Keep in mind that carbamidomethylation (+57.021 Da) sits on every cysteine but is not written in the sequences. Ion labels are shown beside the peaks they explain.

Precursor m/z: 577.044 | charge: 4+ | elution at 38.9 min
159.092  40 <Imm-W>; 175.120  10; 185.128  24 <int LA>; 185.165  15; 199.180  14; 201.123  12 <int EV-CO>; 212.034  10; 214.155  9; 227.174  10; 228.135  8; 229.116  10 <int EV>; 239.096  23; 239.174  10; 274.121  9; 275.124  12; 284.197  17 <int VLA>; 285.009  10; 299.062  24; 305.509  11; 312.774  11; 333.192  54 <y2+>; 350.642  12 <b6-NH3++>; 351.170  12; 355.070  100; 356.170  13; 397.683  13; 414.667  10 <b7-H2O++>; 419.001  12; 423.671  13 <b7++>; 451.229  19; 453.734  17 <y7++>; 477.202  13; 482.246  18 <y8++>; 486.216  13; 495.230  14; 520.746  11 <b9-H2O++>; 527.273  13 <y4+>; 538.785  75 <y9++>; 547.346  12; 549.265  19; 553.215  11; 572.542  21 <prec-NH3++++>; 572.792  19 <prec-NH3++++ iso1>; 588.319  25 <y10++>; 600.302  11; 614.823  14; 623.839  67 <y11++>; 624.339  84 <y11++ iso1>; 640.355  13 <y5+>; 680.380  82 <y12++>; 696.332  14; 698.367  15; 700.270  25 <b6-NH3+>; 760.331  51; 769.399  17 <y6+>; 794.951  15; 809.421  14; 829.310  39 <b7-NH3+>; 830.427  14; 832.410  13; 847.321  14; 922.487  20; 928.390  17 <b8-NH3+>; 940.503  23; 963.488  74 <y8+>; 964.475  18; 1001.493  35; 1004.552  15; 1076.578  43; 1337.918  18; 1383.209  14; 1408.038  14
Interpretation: QGCKNEEVLAVLGHELGHWK isolated at M+1 [fair]; alternatively Q[Deamidated]GCKNEEVLAVLGHELGHWK [speculative]
Observed mass: 2304.147 Da (M+1 peak)

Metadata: Species of origin: Homo sapiens. Experimental condition: run type: fraction series; strain: MHCC97H; material: cells; health: hepatocellular carcinoma; method: Q Exactive, data-dependent LC-MS/MS; fraction: fraction 10. Fragmentation was done with HCD.